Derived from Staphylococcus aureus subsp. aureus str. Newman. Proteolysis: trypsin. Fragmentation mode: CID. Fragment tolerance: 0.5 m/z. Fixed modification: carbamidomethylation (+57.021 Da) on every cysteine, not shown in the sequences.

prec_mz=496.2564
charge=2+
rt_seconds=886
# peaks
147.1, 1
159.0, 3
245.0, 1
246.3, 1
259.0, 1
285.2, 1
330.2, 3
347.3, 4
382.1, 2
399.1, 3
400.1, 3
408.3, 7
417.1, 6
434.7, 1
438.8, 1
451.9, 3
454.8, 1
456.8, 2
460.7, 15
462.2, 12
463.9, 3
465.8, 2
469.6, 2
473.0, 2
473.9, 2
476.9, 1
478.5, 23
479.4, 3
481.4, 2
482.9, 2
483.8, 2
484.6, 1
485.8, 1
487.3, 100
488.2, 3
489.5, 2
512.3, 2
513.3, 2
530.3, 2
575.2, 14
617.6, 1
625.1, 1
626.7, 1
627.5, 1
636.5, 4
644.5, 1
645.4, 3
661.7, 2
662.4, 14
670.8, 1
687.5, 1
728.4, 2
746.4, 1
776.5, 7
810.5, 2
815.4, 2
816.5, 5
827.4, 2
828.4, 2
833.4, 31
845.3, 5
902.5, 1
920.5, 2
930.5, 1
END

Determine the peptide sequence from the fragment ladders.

The precursor is at m/z 496.2564, its charge is 2+, and its neutral mass is 990.498 Da.

Take water plus a proton (19.018) as the start and read the y series from the C-terminus:
y ion 347.3: +328.3 = an unresolved gap
y ion 462.2: +114.9 = D
y ion 575.2: +113.0 = L/I
y ion 662.4: +87.2 = S
y ion 776.5: +114.1 = N
y ion 833.4: +56.9 = G
How far from the last y ion to MH+? 158.1 = a gap consistent with A + S, or G + T

b ladder from the N-terminus, baseline proton = 1.007:
b2 159.0: +158.0 = a gap consistent with A + S, or G + T
b ion 417.1: +258.1 = possibly E + E
b ion 845.3: +428.2 = an unresolved gap
Beyond the last b ion, up to the whole peptide (MH+, less water): 128.2 = K/Q

From b 845.3, y 347.3 and the neutral mass: 200.1 = a gap consistent with A + E, or L/I + S, or T + V

These steps get as far as [158.0]GNSLD[200.1](K/Q), leaving the gaps open. I and L are not distinguished.

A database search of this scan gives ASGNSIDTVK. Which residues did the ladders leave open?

158.0 = AS (calculated 158.069)
200.1 = TV (calculated 200.116)
The whole peptide comes to 990.498 Da, against 990.498 measured.

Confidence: 0.99
Interpreted peaks: 159.0 is b2; 347.3 is y3; 399.1 is b5-H2O; 417.1 is b5; 460.7 is y9^2; 462.2 is y4; 487.3 is p-H2O^2; 575.2 is y5; 662.4 is y6; 776.5 is y7; 816.5 is y8-NH3; 833.4 is y8; 845.3 is b9